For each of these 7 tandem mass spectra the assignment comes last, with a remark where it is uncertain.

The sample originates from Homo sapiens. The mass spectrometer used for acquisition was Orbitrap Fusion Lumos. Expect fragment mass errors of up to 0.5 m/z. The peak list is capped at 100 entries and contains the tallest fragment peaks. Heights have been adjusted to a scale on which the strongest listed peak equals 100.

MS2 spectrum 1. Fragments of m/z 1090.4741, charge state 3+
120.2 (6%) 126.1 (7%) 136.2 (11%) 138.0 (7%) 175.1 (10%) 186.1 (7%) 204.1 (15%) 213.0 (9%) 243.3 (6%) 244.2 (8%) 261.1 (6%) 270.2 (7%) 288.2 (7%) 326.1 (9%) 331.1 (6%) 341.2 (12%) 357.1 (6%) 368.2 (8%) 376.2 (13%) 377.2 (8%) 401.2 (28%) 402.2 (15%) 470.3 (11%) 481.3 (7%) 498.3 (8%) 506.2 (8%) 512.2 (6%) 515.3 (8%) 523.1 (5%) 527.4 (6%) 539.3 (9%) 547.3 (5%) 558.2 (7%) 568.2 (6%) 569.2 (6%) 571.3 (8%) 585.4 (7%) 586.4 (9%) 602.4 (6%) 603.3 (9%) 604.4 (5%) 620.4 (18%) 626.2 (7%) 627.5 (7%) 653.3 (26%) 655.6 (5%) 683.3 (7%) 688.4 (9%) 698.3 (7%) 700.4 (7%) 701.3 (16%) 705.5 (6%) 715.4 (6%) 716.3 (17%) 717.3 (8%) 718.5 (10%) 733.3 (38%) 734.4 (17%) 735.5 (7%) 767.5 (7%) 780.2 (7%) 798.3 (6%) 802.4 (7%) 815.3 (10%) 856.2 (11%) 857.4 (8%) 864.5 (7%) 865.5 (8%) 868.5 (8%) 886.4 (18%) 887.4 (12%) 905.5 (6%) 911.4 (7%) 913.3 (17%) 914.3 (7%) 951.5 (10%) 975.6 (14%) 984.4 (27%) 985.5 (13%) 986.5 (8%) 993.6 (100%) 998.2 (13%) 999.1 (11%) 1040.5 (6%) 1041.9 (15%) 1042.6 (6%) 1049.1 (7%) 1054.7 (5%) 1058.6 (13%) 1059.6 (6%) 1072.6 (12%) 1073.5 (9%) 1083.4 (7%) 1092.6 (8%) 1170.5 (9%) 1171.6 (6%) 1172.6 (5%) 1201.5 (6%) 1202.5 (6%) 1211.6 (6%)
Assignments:
175.1: y1 +R
401.2: y3 +PE
568.2: y4 +S[Phospho]
798.3: y6 +ET
913.3: y7 +D
984.4: y8 +A
1083.4: y9 +V
1170.5: y10 +S
506.2: b5
620.4: b6 +N
733.3: b7 +I
1058.6: b10 +PDL
470.3: y4-H3PO4
571.3: y5-H3PO4
700.4: y6-H3PO4
815.3: y7-H3PO4
886.4: y8-H3PO4
1072.6: y10-H3PO4
1201.5: y11-H3PO4
701.3: y13-H3PO4^2+
288.2: b3-H2O
603.3: b6-NH3
715.4: b7-H2O
716.3: b7-NH3
1040.5: b10-H2O
136.2: imm. Y
717.3: b7-NH3 13C
734.4: b7 13C
887.4: y8-H3PO4 13C
914.3: y7 13C
1059.6: b10 13C
1073.5: y10-H3PO4 13C
Suggested sequence: FASAENIPDLPYDYSSSLESVADETS[Phospho]PER
Reliability: 98%

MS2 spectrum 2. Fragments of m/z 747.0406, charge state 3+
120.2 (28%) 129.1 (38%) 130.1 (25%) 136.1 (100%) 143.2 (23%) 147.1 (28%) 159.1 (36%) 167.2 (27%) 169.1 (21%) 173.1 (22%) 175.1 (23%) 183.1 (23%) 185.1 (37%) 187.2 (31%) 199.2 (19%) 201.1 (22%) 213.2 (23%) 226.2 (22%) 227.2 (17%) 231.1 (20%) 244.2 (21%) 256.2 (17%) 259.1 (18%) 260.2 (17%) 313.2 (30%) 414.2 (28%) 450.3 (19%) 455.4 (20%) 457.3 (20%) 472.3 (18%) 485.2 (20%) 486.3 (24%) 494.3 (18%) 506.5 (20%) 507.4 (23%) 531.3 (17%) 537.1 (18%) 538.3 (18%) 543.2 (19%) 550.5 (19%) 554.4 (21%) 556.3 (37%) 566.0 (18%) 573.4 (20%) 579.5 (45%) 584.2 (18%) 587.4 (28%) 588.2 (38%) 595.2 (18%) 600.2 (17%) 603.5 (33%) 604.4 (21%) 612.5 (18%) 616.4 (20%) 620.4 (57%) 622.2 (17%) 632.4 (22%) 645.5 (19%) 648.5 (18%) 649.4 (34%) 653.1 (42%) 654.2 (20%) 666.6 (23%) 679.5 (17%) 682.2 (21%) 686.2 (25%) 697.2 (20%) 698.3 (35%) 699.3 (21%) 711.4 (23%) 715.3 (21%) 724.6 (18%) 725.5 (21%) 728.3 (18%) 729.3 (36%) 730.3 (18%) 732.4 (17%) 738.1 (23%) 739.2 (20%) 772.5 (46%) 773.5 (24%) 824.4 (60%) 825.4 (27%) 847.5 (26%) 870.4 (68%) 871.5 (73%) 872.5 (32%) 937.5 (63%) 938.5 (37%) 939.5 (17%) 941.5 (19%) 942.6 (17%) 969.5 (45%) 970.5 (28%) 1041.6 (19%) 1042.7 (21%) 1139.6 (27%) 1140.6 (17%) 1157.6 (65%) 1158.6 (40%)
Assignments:
147.1: y1 +K
187.2: y3^2+ +LI
870.4: y7
969.5: y8 +V
1139.6: y10 +GI
244.2: b3 +VGS
494.3: b5 +HI
824.4: b9
937.5: b10 +I
1157.6: b12 +YG
579.5: b12^2+
729.3: b15^2+ +IVS
556.3: y5-H3PO4
772.5: y7-H3PO4
871.5: y8-H3PO4
1041.6: y10-H3PO4
226.2: b3-H2O
941.5: b19-H3PO4^2+
129.1: a2 or y1-H2O
136.1: imm. Y
773.5: y7-H3PO4 13C
825.4: b9 13C
872.5: y8-H3PO4 13C
938.5: b10 13C
970.5: y8 13C
1140.6: y10 13C
1158.6: b12 13C
Suggested sequence: VGSHITGGDIYGIVSENS[Phospho]LIK
Reliability: 98%

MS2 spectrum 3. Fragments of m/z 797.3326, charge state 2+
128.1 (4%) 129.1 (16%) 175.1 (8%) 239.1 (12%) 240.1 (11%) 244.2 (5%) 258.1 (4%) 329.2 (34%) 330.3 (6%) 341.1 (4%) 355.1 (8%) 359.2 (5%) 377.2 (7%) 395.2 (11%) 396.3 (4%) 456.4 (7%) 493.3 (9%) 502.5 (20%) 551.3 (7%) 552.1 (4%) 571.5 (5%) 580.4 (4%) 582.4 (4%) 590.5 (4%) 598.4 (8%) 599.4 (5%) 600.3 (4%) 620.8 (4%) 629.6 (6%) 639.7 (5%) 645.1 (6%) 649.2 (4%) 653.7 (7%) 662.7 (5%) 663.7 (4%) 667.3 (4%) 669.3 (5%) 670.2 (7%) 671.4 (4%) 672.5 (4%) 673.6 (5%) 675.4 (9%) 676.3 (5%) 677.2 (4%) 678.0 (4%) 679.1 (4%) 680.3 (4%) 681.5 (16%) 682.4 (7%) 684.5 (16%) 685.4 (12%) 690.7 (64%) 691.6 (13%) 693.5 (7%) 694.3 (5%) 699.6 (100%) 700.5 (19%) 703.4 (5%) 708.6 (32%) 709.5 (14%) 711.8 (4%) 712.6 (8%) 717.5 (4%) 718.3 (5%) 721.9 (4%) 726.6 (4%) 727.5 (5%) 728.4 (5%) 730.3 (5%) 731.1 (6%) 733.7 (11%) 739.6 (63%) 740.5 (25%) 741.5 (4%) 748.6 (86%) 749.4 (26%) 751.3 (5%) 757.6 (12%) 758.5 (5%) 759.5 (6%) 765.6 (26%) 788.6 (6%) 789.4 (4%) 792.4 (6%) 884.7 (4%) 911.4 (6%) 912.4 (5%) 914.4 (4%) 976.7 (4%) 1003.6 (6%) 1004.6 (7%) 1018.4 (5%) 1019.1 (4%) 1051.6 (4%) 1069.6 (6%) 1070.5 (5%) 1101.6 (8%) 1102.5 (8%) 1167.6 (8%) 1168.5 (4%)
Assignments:
175.1: y1 +R
329.2: y3 +PG
680.3: y6 +PSS[Phospho]
751.3: y7 +A
1004.6: y9 +PR
1101.6: y10 +P
239.1: b2 +TH
493.3: b4 +SS[Phospho]
914.4: b8
582.4: y6-H3PO4
1003.6: y10-H3PO4
502.5: y10-H3PO4^2+
395.2: b4-H3PO4
1167.6: b11-H3PO4
748.6: precursor-H3PO4^2+
396.3: b4-H3PO4 13C
1168.5: b11-H3PO4 13C
Suggested sequence: THSS[Phospho]PPRAPSS[Phospho]PGR
Reliability: 45%
Could also be: THS[Phospho]SPPRAPSS[Phospho]PGR (25%); T[Phospho]HSSPPRAPSS[Phospho]PGR (15%); THSS[Phospho]PPRAPS[Phospho]SPGR (5%)

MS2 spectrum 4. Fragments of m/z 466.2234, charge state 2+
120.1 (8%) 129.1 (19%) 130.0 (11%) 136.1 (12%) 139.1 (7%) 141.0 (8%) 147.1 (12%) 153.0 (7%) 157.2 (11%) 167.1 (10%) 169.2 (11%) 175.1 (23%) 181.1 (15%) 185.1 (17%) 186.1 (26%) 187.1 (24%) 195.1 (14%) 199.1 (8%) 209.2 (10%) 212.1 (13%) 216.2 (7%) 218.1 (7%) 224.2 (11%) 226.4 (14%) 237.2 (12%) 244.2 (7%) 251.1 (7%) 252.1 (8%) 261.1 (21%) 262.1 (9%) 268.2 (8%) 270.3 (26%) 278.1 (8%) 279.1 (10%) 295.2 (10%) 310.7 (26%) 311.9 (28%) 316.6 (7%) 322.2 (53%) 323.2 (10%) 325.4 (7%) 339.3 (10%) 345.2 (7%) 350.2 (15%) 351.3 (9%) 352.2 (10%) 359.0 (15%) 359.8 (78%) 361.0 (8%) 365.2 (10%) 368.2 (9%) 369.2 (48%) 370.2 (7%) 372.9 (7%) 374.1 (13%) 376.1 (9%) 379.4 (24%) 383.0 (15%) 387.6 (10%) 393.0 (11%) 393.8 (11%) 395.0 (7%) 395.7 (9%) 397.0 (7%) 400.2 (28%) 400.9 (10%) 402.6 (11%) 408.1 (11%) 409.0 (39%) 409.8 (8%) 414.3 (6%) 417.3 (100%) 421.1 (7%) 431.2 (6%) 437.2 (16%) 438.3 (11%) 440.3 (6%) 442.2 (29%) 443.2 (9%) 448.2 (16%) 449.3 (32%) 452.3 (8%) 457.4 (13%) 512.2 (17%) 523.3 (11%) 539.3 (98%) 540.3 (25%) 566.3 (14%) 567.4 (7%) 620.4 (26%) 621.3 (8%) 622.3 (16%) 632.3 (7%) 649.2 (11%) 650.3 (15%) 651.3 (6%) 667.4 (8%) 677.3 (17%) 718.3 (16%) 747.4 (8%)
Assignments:
175.1: y1 +R
322.2: y2 +F
421.1: y3 +V
620.4: y5 +KA
677.3: y6 +G
747.4: y7-NH3
512.2: b6-H3PO4
417.3: precursor-H3PO4^2+
457.4: precursor-H2O^2+
120.1: imm. F
621.3: y5 13C
Suggested sequence: S[Phospho]SGKAVFR
Reliability: 55%
Could also be: SS[Phospho]GKAVFR (30%); anything else (15%)

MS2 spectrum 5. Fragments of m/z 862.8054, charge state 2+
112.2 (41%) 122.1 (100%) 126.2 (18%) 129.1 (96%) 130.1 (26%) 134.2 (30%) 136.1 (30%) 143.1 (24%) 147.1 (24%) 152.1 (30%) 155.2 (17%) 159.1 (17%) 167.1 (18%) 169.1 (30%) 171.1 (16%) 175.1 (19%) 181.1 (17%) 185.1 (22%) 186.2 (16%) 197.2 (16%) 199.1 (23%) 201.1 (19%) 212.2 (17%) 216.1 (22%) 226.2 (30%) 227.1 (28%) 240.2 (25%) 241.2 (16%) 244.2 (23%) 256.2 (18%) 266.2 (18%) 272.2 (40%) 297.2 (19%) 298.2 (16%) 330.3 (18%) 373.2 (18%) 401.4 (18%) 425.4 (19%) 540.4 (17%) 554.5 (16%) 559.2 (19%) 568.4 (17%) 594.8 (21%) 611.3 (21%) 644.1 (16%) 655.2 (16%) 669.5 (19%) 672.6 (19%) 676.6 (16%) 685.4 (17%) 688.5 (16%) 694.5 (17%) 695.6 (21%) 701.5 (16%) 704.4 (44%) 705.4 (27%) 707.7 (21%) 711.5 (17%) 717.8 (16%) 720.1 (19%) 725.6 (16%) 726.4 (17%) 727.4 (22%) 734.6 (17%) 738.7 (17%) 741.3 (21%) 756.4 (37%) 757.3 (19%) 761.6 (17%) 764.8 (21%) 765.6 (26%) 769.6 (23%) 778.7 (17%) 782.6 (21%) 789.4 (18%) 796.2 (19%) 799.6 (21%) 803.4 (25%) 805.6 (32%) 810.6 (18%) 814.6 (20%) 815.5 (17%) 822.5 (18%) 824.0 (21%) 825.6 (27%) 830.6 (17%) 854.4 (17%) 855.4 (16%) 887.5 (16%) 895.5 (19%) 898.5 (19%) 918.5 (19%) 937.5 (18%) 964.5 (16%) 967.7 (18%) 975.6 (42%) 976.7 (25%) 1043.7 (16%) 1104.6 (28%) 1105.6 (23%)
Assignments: no ion series assigned
Suggested sequence: unknown

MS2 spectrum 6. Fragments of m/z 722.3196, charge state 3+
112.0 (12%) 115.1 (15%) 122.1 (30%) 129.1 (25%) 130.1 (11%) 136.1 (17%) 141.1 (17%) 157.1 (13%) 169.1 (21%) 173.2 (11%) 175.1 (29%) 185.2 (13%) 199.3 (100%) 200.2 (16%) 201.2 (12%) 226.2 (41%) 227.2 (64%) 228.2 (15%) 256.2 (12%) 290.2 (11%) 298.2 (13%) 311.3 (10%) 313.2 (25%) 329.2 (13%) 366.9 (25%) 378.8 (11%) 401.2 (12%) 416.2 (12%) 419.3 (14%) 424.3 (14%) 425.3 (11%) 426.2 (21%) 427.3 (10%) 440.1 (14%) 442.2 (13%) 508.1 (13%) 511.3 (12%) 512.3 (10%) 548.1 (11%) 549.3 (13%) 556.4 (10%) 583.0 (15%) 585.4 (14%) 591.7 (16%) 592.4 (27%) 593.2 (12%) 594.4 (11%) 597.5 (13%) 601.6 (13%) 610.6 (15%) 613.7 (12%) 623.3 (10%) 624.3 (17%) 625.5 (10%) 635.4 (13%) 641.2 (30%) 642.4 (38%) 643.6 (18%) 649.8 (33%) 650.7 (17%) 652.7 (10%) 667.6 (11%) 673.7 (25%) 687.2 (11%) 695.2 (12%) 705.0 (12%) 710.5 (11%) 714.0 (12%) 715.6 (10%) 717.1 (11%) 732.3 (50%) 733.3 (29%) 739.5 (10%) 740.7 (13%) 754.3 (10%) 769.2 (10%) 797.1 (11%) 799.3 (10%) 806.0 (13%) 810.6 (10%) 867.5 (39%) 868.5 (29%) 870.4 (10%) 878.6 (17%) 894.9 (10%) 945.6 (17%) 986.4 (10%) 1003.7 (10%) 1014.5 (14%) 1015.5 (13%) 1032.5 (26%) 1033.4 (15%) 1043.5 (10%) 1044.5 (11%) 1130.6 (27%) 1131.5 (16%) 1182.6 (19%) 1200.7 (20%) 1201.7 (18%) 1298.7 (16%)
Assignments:
175.1: y1 +R
290.2: y2 +D
419.3: y3 +E
548.1: y4 +E
635.4: y5 +S
732.3: y6 +P
986.4: y8 +SS[Phospho]
1043.5: y9 +G
1130.6: y10 +S
601.6: y11^2+ +A
1298.7: y12 +P
649.8: y12^2+
714.0: y13^2+ +Q
806.0: y15^2+ +SP
870.4: y16^2+ +E
227.2: b2 +LI
298.2: b3 +A
426.2: b5 +GA
642.4: b7 +ES
739.5: b8 +P
867.5: b9 +Q
157.1: y1-H2O
199.3: a2
401.2: y3-H2O or y7-H3PO4^2+
733.3: y6 13C
1131.5: y10 13C
Suggested sequence: LIAGAESPQPASGSS[Phospho]PSEEDR
Reliability: 75%
Could also be: LIAGAESPQPASGS[Phospho]SPSEEDR (20%)

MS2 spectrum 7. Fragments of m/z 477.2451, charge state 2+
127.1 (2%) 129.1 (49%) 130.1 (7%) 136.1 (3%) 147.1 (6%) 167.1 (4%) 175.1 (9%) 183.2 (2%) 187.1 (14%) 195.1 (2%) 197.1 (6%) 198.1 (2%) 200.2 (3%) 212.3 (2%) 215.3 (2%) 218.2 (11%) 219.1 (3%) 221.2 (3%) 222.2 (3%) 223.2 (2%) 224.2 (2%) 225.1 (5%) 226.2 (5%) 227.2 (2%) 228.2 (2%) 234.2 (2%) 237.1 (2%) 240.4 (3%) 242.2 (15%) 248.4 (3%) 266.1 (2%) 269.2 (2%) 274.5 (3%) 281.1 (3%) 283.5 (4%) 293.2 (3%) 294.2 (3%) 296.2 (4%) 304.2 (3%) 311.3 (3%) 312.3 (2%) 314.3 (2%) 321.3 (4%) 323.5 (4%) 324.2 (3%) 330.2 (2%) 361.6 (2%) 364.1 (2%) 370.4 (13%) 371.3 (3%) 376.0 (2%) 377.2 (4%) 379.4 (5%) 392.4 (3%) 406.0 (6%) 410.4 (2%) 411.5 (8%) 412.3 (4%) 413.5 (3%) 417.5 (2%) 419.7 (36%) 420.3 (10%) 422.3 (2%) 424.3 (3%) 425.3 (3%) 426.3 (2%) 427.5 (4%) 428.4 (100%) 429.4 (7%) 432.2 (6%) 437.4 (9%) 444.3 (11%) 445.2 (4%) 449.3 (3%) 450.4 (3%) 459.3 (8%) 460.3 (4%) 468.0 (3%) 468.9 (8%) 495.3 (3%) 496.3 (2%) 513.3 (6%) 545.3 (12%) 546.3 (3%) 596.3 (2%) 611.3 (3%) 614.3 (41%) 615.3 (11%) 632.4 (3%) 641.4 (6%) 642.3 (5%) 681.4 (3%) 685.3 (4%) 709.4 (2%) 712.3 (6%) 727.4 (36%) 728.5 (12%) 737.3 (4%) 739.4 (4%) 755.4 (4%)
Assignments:
175.1: y1 +R
304.2: y2 +E
432.2: y3 +Q
545.3: y4 +L
712.3: y5 +S[Phospho]
242.2: b2 +KL
614.3: y5-H3PO4
727.4: y6-H3PO4
224.2: b2-H2O
225.1: b2-NH3
311.3: b3-H3PO4
424.3: b4-H3PO4
681.4: b6-H3PO4
428.4: precursor-H3PO4^2+
546.3: y4 13C
615.3: y5-H3PO4 13C
728.5: y6-H3PO4 13C
Suggested sequence: KLS[Phospho]LQER
Reliability: 90%
Could also be: GALQAAS[Phospho]KK (5%)